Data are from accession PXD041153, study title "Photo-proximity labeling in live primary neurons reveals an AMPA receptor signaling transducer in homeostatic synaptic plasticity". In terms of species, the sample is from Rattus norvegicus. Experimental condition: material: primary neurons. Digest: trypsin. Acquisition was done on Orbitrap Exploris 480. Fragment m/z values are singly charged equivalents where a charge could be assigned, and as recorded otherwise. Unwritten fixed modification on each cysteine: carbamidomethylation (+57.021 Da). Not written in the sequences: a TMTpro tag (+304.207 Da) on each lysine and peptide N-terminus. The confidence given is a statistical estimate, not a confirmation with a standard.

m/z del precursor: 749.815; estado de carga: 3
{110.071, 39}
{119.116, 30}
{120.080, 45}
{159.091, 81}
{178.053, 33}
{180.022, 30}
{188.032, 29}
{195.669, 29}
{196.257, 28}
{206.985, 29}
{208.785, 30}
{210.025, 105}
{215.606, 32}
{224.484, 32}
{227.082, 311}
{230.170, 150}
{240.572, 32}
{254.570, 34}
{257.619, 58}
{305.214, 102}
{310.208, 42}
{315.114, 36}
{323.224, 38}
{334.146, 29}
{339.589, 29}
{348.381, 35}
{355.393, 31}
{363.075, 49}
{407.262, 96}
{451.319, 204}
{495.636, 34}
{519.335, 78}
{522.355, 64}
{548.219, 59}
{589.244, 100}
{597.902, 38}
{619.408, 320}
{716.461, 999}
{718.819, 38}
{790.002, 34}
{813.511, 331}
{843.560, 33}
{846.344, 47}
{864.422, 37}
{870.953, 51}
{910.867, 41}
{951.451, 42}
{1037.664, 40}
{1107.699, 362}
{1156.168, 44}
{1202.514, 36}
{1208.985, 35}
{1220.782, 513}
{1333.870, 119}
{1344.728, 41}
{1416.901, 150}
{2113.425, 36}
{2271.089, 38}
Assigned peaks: y1 +K at 451.319 | y2 +A at 522.355 | y3 +P at 619.408 | y3 2+ at 310.208 | y4 +P at 716.461 | y5 +P at 813.511 | y5 2+ at 407.262 | b5 at 1107.699 | b6 +I at 1220.782 | b7 +I at 1333.870 | b8-H2O at 1416.901 | cleaved tag at 305.214
Top candidate: GKLEAIITPPPAK - very strong
PTMs: only the fixed ones
Chemical formula: C86[13C]21H182N18[15N]6O26
Calculated monoisotopic mass: 2246.4184 Da
Intensity explained: 59%
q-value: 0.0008
Protein match: Core histone macro-H2A.1 (Macroh2a1, Q02874)
Residues: 122-134
Protein's organism: Rattus norvegicus
Observed mass: 2246.423 Da